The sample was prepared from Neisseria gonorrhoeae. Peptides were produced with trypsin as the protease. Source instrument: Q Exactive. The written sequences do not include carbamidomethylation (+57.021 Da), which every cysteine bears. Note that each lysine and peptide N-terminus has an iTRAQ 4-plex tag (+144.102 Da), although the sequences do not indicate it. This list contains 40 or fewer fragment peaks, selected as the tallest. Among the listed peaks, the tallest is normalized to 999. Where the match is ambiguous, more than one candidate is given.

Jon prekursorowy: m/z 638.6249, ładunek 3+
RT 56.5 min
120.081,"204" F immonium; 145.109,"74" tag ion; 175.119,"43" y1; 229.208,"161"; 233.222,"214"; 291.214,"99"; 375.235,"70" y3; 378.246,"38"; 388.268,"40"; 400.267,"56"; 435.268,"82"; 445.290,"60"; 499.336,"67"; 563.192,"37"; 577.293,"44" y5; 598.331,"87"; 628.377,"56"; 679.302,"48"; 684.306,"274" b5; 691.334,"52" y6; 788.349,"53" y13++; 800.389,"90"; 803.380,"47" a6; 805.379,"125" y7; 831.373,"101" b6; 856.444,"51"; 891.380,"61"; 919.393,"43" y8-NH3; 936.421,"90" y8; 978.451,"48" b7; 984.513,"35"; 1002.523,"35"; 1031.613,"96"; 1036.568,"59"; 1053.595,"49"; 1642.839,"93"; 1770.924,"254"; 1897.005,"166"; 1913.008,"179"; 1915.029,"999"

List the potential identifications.
HGTEDFFMNNSDSIR (prob. 0.99)

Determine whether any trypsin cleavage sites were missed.
No missed cleavages.